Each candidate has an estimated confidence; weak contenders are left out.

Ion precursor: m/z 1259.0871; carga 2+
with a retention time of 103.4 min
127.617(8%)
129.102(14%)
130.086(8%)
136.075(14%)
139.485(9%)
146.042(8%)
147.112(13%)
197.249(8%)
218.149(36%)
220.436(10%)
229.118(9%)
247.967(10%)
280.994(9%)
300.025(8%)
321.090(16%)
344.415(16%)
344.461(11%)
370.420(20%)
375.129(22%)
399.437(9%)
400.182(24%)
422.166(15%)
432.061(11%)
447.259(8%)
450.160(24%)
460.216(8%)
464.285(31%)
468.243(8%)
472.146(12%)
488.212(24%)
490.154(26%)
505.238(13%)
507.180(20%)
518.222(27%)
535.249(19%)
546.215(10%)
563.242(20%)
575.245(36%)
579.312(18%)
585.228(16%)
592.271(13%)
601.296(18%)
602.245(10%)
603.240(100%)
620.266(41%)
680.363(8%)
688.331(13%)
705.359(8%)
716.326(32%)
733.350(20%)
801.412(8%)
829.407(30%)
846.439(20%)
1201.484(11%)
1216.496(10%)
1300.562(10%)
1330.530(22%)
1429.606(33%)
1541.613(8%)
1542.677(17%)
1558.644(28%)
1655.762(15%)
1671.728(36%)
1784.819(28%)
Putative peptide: IDGNYGIILEVNC(gsh)QTDFVAK
Confidence in the match: strong, 85%
Other contenders: other (very weak, 15%)
Modified residues: glutathionylation on C13; Chemical formula: C108H169N27O38S2; Calculated mass: 2516.1563 Da; Bond coverage: 15 of 19; Measured neutral mass: 2516.160 Da; Order taken from the database: I1-D2, G3-N4, C13-Q14, F17-V18
Ion assignments:
129.102	y1-H2O
130.086	y1-NH3
136.075	immonium Y
147.112	y1
218.149	y2
229.118	b2
400.182	b4
447.259	y4-NH3
450.160	int DGNY
464.285	y4
535.249	a5
546.215	b5-NH3
563.242	b5
579.312	y5
592.271	a6
603.240	b6-NH3
620.266	b6
680.363	y6
705.359	a7
716.326	b7-NH3
733.350	b7
829.407	b8-NH3
846.439	b8
1216.496	y8
1330.530	y9
1429.606	y10
1541.613	y11-NH3
1558.644	y11
1671.728	y12
1784.819	y13

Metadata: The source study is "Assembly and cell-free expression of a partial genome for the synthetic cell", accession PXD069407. Sample conditions: material: cell-free expression reaction (PURE system); time: 16 h at 37 °C; extract: tryptic digest. The digesting enzyme was trypsin. Spectrometer: Q Exactive.